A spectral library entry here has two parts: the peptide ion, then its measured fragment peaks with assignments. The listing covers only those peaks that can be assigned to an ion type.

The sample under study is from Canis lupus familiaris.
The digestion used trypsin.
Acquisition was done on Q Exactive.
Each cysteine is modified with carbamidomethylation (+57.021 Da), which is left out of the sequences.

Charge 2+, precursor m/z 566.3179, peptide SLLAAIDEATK
129.103 : 8 y(1)-H2O,
130.086 : 3 y(1)-NH3,
143.082 : 2 int. AA,
147.113 : 7 y(1),
157.134 : 12 int. LA-CO,
173.129 : 100 a(2),
185.129 : 14 int. LA,
201.124 : 52 b(2),
229.119 : 3 int. ID,
230.150 : 3 y(2)-H2O,
245.077 : 5 int. DE,
248.161 : 10 y(2),
256.166 : 7 int. LAA,
300.155 : 3 int. AID,
314.208 : 12 b(3),
316.114 : 9 int. DEA,
319.198 : 10 y(3),
358.161 : 2 int. IDE,
371.192 : 2 int. AAID,
429.198 : 5 int. AIDE,
430.231 : 4 y(4)-H2O,
448.241 : 9 y(4),
563.267 : 12 y(5),
676.353 : 9 y(6),
747.388 : 23 y(7),
818.427 : 28 y(8),
931.510 : 12 y(9)
Match confidence: 99%